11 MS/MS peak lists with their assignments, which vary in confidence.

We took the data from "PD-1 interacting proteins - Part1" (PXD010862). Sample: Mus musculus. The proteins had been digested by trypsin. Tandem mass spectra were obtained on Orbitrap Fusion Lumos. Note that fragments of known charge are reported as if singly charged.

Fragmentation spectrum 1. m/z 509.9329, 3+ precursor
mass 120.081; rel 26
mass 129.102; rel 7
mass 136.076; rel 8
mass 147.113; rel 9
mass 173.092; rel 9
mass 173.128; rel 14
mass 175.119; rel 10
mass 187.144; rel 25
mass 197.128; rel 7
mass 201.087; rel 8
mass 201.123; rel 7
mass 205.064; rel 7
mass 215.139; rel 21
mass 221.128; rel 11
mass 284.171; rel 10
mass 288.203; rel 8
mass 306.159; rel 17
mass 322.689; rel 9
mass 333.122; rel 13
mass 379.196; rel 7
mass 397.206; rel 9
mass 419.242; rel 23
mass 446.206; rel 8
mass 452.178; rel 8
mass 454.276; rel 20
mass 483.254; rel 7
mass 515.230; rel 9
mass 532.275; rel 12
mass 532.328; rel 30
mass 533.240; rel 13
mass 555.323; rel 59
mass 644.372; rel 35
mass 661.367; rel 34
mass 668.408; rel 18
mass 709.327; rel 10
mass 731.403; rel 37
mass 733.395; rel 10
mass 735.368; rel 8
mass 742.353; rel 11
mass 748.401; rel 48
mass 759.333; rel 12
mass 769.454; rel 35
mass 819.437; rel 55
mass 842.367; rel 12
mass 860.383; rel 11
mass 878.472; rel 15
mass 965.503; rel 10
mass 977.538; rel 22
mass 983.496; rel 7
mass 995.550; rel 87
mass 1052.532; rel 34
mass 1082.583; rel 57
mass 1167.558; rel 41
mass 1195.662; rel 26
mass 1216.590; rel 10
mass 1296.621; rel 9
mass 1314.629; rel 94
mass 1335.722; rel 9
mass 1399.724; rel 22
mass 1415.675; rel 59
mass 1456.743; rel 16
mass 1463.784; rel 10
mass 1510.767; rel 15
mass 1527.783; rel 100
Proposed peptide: AGGM(ox)LSPETLTGIHK
Estimated probability: 0.99
Lower-ranked matches: none found
Modified residues: oxidation on M4 | Error: +0.4 ppm | Intensity explained: 41%
Fragment matches: y1-H2O at 129.102, y1 at 147.113, y2 at 284.171, b4 at 333.122, b5 at 446.206, y4 at 454.276, b6-H2O at 515.230, b6 at 533.240, y5 at 555.323, y6 at 668.408, b8 at 759.333, y7 at 769.454, b9-H2O at 842.367, b9 at 860.383, y9-H2O at 977.538, y9 at 995.550, y10 at 1082.583, y11 at 1195.662, y13-CH4SO at 1335.722, y13 at 1399.724, y14 at 1456.743, prec at 1527.783

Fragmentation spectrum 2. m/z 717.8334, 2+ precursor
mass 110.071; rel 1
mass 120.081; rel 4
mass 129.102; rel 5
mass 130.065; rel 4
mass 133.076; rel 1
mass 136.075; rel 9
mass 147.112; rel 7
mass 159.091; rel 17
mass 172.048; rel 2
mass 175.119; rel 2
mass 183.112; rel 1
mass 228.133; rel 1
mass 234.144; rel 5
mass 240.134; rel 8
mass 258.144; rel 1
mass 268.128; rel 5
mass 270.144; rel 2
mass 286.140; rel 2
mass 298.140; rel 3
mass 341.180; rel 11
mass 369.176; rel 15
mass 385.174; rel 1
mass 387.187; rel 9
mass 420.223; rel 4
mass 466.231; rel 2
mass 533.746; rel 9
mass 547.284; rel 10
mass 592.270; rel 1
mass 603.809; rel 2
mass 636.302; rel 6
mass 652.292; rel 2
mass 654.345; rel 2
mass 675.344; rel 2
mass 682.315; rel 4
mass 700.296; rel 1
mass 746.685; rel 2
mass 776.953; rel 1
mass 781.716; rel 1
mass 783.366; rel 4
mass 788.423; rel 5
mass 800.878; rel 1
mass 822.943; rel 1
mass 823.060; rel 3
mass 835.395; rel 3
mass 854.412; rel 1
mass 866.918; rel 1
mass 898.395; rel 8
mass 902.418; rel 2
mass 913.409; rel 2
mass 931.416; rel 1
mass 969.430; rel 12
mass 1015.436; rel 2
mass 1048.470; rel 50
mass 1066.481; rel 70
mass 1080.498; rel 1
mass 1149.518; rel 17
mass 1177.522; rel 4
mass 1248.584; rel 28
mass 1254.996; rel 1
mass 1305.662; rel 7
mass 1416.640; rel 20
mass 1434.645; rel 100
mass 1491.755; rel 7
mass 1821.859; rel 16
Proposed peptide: KEEKEEEEQEK
Estimated probability: 0.90
Lower-ranked matches: none found
Modified residues: none | Error: +0.0 ppm | Intensity explained: 19%
Fragment matches: y1-H2O at 129.102, y1 at 147.112, b2-H2O at 240.134, b2 at 258.144, b3-H2O at 369.176, b3 at 387.187, b7 at 902.418, y8 at 1048.470, y9 at 1177.522

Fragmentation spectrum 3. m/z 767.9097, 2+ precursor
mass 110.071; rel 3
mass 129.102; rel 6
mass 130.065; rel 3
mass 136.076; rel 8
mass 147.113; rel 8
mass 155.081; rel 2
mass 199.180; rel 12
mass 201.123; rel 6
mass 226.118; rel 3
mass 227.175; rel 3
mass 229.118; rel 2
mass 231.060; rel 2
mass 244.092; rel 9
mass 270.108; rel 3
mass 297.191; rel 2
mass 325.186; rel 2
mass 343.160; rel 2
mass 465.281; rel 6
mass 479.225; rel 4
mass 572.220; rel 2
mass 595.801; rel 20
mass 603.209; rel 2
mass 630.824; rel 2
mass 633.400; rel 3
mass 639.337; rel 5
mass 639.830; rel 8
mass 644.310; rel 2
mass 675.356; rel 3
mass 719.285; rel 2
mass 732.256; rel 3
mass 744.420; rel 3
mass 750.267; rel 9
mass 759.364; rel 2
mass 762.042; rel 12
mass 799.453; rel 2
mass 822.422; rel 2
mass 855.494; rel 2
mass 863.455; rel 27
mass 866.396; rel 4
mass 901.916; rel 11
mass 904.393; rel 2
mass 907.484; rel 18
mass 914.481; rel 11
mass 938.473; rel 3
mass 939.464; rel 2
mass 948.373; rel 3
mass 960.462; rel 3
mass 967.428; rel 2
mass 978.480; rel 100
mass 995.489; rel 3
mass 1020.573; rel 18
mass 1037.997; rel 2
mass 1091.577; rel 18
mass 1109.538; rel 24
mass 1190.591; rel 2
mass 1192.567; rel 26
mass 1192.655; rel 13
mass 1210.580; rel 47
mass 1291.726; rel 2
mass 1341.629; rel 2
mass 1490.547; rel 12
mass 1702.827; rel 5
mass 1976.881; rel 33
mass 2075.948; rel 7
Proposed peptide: ENVTALYQADLLGK
Estimated probability: 0.90
Lower-ranked matches: none found
Modified residues: none | Error: +0.6 ppm | Intensity explained: 15%
Fragment matches: y1-H2O at 129.102, immonium Y at 136.076, y1 at 147.113, b2 at 244.092, b3 at 343.160, y7 at 744.420, y8 at 907.484, y9 at 1020.573, y11 at 1192.655, y12 at 1291.726

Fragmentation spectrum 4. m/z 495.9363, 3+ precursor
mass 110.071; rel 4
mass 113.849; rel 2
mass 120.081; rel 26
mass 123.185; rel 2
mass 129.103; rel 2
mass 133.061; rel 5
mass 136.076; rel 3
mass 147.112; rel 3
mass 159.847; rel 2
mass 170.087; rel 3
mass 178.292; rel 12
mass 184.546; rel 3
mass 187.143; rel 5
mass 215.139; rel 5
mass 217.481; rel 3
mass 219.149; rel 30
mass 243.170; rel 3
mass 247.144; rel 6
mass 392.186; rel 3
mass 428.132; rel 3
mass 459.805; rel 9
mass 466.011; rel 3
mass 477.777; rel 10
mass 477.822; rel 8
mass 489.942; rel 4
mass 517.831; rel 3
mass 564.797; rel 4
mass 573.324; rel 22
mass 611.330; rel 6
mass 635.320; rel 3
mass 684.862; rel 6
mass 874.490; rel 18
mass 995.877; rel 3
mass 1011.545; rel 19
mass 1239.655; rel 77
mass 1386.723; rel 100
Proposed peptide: VFLDHSTLPDTLK
Estimated probability: 0.99
Lower-ranked matches: none found
Modified residues: none | Error: -0.3 ppm | Intensity explained: 79%
Fragment matches: immonium H at 110.071, immonium F at 120.081, y1-H2O at 129.103, y1 at 147.112, internal TL-CO at 187.143, internal TL at 215.139, a2 at 219.149, y2-NH3 at 243.170, b2 at 247.144, y5 at 573.324, y11-H2O^2 at 611.330, y12-H2O^2 at 684.862, y8 at 874.490, y9 at 1011.545, y11 at 1239.655, y12 at 1386.723

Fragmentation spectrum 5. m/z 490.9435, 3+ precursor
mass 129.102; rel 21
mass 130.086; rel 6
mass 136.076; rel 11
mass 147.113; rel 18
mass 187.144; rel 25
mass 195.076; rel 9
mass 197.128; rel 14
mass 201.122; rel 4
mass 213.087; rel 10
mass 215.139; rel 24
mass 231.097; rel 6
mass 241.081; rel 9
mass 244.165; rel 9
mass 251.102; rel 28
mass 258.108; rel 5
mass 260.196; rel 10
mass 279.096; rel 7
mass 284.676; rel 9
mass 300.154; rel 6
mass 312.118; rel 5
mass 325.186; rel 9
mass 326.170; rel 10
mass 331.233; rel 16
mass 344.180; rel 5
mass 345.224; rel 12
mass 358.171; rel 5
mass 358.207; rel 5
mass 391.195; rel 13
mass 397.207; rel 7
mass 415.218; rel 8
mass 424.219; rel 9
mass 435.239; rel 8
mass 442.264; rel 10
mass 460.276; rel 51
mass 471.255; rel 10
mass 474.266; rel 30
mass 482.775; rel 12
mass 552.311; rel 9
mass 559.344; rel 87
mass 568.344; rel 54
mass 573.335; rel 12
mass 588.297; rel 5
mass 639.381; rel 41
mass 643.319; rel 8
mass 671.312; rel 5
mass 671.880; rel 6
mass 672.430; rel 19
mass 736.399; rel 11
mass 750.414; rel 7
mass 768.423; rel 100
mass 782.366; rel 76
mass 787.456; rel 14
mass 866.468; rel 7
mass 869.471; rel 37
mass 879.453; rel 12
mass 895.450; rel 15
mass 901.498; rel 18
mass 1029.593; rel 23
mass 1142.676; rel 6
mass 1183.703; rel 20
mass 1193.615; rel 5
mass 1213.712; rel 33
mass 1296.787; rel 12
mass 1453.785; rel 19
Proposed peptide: QEALKNDLVEALK
Estimated probability: 0.99
Lower-ranked matches: none found
Modified residues: none | Error: -0.2 ppm | Intensity explained: 45%
Fragment matches: y1-H2O at 129.102, y1-NH3 at 130.086, y1 at 147.113, b2-NH3 at 241.081, b2 at 258.108, y2 at 260.196, internal VEA at 300.154, b3-NH3 at 312.118, y3 at 331.233, internal KND at 358.171, b7-H2O^2 at 391.195, b4-H2O at 424.219, y4-H2O at 442.264, y4 at 460.276, internal LKND at 471.255, b5-H2O at 552.311, y5 at 559.344, y12^2 at 671.880, y6 at 672.430, b7-NH3 at 782.366, y7 at 787.456, b8-NH3 at 895.450, y8 at 901.498, y9 at 1029.593, y10 at 1142.676, b11-H2O at 1193.615, y11 at 1213.712

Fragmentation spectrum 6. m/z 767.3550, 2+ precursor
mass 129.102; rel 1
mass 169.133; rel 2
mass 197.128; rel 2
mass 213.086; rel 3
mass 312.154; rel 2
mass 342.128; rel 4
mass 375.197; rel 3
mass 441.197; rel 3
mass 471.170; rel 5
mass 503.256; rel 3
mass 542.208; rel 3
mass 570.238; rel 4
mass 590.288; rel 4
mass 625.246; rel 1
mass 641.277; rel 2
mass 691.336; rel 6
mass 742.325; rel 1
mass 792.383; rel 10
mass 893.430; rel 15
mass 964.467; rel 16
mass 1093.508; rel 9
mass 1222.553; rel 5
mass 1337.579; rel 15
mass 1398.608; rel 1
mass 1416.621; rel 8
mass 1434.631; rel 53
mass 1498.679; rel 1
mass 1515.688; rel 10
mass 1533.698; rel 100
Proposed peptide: VPDEEATTTSGAGGNK
Estimated probability: 0.99
Lower-ranked matches: none found
Modified residues: none | Error: +0.0 ppm | Intensity explained: 95%
Fragment matches: y1-H2O at 129.102, a2 at 169.133, b2 at 197.128, internal PD at 213.086, b3 at 312.154, internal PDE at 342.128, y4 at 375.197, b4 at 441.197, internal PDEE at 471.170, y6 at 503.256, internal PDEEA at 542.208, b5 at 570.238, y7 at 590.288, b6 at 641.277, y8 at 691.336, b7 at 742.325, y9 at 792.383, y10 at 893.430, y11 at 964.467, y12 at 1093.508, y13 at 1222.553, y14 at 1337.579, y15-H2O at 1416.621, y15 at 1434.631, prec at 1533.698

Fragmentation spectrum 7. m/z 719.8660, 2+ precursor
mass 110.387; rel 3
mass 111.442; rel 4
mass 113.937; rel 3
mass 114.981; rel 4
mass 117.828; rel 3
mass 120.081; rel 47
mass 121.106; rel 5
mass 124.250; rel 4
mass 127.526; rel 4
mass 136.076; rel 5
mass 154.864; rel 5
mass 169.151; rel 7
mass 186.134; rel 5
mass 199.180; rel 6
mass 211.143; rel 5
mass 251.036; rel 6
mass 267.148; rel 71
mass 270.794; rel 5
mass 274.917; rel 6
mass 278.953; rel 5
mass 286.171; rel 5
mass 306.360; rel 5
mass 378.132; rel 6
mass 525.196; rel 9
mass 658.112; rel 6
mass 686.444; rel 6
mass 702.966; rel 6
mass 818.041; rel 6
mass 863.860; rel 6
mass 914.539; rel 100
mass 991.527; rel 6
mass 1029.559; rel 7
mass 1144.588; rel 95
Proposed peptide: FFDDPMLLELAK
Estimated probability: 0.90
Lower-ranked matches: none found
Modified residues: none | Error: -2.7 ppm | Intensity explained: 72%
Fragment matches: immonium F at 120.081, a2 at 267.148, b4 at 525.196, y6 at 686.444, y8 at 914.539, y9 at 1029.559, y10 at 1144.588

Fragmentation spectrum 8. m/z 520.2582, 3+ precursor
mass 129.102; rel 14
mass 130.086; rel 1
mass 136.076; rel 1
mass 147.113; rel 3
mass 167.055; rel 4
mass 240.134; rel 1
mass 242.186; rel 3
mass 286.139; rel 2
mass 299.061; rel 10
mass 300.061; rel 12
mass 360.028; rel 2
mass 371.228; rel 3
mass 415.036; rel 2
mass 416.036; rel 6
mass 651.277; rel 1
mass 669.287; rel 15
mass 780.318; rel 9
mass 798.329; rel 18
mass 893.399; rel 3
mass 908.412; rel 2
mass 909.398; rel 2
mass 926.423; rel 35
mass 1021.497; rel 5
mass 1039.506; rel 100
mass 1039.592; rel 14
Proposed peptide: KEMVM(ox)QYINTASK
Estimated probability: 0.55
Lower-ranked matches: KEM(ox)VMQYINTASK 0.30
Fragment matches, taking the likeliest candidate: y1-H2O at 129.102, y1-NH3 at 130.086, immonium Y at 136.076, y1 at 147.113, b2-H2O at 240.134, b7-H2O at 908.412, b7-NH3 at 909.398, b7 at 926.423, b8-H2O at 1021.497, b8 at 1039.506

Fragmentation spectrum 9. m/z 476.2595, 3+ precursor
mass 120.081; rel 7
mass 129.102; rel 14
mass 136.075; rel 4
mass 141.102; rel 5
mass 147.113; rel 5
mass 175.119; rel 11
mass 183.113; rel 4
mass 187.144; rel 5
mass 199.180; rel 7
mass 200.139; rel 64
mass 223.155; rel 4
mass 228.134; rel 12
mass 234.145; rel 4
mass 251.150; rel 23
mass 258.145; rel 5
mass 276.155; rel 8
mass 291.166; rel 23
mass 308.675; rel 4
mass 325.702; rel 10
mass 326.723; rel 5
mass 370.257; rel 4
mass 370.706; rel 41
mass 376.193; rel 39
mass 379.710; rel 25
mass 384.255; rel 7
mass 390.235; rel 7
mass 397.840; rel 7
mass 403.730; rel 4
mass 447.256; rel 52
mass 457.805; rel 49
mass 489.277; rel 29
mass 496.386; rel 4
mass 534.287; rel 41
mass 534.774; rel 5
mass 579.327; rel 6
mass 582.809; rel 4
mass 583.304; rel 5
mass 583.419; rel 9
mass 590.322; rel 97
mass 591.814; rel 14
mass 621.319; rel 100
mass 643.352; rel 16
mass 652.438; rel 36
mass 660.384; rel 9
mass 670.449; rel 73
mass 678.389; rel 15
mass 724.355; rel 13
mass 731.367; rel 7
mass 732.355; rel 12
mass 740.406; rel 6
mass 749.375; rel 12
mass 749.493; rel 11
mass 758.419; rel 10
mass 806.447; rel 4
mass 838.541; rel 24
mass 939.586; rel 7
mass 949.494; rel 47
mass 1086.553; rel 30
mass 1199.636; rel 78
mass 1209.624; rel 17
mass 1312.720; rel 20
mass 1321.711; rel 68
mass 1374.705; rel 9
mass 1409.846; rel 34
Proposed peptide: NLLHSLQSSGVGSK
Estimated probability: 0.99
Lower-ranked matches: none found
Modified residues: none | Error: -0.6 ppm | Intensity explained: 46%
Fragment matches: y1-H2O at 129.102, y1 at 147.113, a2 at 200.139, internal LH-CO at 223.155, b2 at 228.134, y2 at 234.145, internal LH at 251.150, y3 at 291.166, y4 at 390.235, b7^2 at 403.730, y5 at 447.256, y6 at 534.287, y11-H2O^2 at 534.774, y12-NH3^2 at 591.814, y7 at 621.319, b6-H2O at 660.384, b6 at 678.389, y8-H2O at 731.367, y8-NH3 at 732.355, y8 at 749.375, b7 at 806.447, y10 at 949.494, y11 at 1086.553, y12 at 1199.636, y13 at 1312.720

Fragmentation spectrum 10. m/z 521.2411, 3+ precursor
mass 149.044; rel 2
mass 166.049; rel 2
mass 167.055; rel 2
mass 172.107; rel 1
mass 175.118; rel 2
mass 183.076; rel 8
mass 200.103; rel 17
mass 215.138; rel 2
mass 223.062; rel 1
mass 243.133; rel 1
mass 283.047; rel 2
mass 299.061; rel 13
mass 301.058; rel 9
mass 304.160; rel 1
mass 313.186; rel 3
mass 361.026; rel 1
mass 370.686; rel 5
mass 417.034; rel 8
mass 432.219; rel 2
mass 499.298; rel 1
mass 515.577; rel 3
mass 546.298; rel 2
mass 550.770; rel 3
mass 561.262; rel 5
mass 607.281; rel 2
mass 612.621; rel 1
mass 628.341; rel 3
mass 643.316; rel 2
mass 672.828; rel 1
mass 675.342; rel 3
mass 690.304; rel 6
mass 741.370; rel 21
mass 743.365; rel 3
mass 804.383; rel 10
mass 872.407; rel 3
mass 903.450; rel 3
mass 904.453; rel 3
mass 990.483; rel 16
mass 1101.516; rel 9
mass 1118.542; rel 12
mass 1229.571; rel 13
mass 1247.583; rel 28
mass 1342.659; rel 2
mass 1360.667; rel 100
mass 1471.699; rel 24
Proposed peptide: QRTLEDEEEQER
Estimated probability: 0.90
Lower-ranked matches: none found
Modified residues: none | Error: -0.1 ppm | Intensity explained: 7%
Fragment matches: y1 at 175.118, y2 at 304.160, y3 at 432.219, b4 at 499.298, y4 at 561.262, b5 at 628.341, y5 at 690.304, b6 at 743.365, b7 at 872.407

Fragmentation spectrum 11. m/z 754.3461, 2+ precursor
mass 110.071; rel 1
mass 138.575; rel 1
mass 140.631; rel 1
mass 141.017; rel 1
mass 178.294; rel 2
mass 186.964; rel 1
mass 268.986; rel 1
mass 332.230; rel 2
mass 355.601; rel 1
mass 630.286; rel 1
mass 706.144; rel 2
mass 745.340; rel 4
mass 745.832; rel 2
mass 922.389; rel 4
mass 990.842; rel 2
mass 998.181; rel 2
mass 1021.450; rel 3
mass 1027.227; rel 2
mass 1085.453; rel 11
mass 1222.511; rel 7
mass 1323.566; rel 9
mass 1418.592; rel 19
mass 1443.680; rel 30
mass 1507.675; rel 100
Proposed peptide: AITHYEEQM(ox)NQK
Estimated probability: 0.90
Lower-ranked matches: none found
Modified residues: oxidation on M9 | Error: +0.2 ppm | Intensity explained: 66%
Fragment matches: immonium H at 110.071, prec-H2O^2 at 745.340, prec-NH3^2 at 745.832, y7 at 922.389, y8 at 1085.453, y9 at 1222.511, y10 at 1323.566, prec at 1507.675